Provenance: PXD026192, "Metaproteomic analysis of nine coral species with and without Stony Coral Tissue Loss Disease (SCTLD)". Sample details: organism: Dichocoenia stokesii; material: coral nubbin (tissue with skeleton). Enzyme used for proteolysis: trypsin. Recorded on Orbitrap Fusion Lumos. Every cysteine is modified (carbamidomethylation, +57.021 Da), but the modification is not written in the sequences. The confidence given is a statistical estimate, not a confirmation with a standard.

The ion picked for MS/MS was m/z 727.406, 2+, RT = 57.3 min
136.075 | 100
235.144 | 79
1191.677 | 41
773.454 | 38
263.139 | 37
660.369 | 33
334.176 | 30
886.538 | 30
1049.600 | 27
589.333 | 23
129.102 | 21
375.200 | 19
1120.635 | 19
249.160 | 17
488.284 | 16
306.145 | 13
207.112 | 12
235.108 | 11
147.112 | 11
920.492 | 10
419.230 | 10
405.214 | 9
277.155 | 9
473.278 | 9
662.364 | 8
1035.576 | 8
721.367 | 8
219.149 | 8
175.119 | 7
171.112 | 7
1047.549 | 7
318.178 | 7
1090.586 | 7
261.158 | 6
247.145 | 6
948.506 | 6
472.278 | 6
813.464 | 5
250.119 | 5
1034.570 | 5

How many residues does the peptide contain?
14 amino acid residues.

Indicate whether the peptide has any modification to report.
No, none.

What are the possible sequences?
1. YVAAYLLATLGGNK	0.99

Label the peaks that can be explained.
136.075 immonium Y
235.144 a2
1191.677 y12
773.454 y8
263.139 b2
660.369 y7
334.176 b3
886.538 y9
1049.600 y10
589.333 y6
129.102 y1-H2O
375.200 y4
1120.635 y11
249.160 int. YL-CO
488.284 y5
306.145 int. AAY
207.112 int. AY-CO
235.108 int. AY
147.112 y1
419.230 int. AAYL
405.214 b4
277.155 int. YL
171.112 int. VA
318.178 y3
261.158 y2

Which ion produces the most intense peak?
m/z 136.075 is immonium Y: the immonium ion of tyrosine.

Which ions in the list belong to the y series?
y1, y2, y3, y4, y5, y6, y7, y8, y9, y10, y11 and y12.

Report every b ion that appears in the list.
b2, b3 and b4.

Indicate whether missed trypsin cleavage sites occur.
Missed cleavages: none.